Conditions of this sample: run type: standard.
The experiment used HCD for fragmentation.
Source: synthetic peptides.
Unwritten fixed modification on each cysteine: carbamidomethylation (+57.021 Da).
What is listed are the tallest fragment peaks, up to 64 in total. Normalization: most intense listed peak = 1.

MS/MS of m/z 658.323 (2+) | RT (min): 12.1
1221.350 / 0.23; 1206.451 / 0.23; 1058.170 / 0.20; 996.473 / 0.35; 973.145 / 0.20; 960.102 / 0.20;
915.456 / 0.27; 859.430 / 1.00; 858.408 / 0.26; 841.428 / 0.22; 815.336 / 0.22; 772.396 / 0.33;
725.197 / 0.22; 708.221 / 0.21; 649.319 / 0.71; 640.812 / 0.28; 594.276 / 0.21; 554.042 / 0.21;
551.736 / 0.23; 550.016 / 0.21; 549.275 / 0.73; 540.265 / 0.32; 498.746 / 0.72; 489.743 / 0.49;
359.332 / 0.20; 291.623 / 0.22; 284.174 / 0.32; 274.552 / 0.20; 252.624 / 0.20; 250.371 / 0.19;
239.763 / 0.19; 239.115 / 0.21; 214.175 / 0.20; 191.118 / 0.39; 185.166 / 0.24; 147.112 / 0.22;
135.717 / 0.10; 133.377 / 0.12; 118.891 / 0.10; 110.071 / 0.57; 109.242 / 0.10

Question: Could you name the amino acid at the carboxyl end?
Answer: Lysine (K)

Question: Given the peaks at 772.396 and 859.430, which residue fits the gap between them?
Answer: That is a gap of 87.034, so it matches serine (S) (residue mass 87.032).

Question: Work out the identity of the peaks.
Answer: imm(H) (110.07); y1 (147.11); a2 (191.12); int(TH) (239.12); y2 (284.17); y9-H2O^2 (489.74); y9^2 (498.75); y10-H2O^2 (540.27); y10^2 (549.28); prec-H2O^2 (649.32); y7 (772.40); y8-H2O (841.43); b8 (858.41); y8 (859.43); y9 (996.47)

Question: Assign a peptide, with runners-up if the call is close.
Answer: {"AFTHSSNLSSHK": "confident"}

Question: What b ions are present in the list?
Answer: b8.

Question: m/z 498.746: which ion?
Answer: At m/z 498.746: y9^2, corresponding to the last 9 residues (HSSNLSSHK), charge 2+.